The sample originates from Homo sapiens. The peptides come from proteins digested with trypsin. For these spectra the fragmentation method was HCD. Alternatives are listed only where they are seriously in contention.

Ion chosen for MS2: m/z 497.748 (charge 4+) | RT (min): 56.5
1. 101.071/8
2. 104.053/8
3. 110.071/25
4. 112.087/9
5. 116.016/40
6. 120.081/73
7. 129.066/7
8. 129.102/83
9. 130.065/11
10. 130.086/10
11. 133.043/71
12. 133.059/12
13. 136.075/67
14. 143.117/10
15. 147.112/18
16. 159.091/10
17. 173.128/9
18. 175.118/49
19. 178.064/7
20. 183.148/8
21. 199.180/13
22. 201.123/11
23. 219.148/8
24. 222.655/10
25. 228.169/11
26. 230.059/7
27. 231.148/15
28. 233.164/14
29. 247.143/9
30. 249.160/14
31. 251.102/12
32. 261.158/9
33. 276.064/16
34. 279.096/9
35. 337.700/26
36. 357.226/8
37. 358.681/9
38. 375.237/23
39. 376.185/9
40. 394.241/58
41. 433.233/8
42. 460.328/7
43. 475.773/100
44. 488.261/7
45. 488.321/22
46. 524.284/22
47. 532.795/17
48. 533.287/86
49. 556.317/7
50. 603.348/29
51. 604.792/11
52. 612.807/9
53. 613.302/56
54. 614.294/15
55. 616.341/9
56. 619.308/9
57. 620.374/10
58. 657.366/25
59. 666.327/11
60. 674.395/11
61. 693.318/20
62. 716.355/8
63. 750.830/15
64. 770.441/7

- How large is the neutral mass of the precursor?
  From (m/z − 1.00728) × 4 we get 1986.963 Da.

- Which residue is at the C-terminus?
  Arginine [R].

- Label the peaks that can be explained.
  175.12 y1 +R
222.66 y3 2+ +LR
674.40 y5 +TE
337.70 y5 2+
394.24 y6 2+ +I
475.77 y7 2+ +Y
533.29 y8 2+ +N(+0.98)
613.30 y9 2+ +C(+57.02)
693.32 y10 2+ +C(+57.02)
750.83 y11 2+ +D
228.17 b2 +KV
375.24 b3 +F
488.32 b4 +L
603.35 b5 +D
556.32 y4-NH3
657.37 y5-NH3
524.28 y8-H2O 2+
604.79 y9-NH3 2+
357.23 b3-H2O
460.33 a4
219.15 int. VF-CO
233.16 int. FL-CO
247.14 int. VF
251.10 int. N(+0.98)Y-CO
261.16 int. FL
276.06 int. DC(+57.02)
279.10 int. N(+0.98)Y
376.19 int. FLD
112.09 immonium R-NH3
120.08 immonium F
133.04 immonium C(cam)
136.08 immonium Y

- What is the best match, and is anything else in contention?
  KVFLDC(+57.02)C(+57.02)N(+0.98)YITELRR
Confidence: very strong

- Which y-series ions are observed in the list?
  y1, y3, y5, y6, y7, y8, y9, y10 and y11.

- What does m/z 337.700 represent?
  m/z 337.700 represents y5 2+, namely the last 5 residues (TELRR), charge 2+.